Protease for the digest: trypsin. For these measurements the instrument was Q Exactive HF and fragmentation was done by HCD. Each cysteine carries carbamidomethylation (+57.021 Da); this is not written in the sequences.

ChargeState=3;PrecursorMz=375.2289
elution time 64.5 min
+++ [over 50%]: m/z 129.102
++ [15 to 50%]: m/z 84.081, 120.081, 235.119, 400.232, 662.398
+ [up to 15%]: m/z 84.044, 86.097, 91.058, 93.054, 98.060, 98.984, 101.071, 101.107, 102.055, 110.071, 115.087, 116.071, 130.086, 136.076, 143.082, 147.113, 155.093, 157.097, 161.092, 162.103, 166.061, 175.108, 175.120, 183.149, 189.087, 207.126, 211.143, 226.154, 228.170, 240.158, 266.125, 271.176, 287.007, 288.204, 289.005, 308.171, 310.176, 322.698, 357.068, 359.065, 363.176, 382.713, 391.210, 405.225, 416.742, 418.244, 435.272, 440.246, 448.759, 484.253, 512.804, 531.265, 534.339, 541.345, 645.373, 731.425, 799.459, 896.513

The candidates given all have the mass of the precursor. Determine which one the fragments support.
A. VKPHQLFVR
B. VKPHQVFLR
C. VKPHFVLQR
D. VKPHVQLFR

B, that is, VKPHQVFLR. Tally of matched b and y ions: 9 for A, 11 for B, 8 for C and 9 for D.

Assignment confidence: near certain
Peak assignments: 84.081 -> K-17 immonium, 120.081 -> F immonium, 400.232 -> y6^2, 662.398 -> y5, 110.071 -> H immonium, 86.097 -> L/I immonium, 448.759 -> y7^2, 175.120 -> y1, 534.339 -> y4, 435.272 -> y3, 799.459 -> y6, 512.804 -> y8^2, 84.044 -> Q-17 immonium, 645.373 -> y5-17, 101.071 -> Q immonium, 271.176 -> y2-17, 288.204 -> y2, 896.513 -> y7, 440.246 -> y7-17^2, 101.107 -> K immonium, 363.176 -> internal PHQ, 418.244 -> y3-17, 211.143 -> b2-17, 228.170 -> b2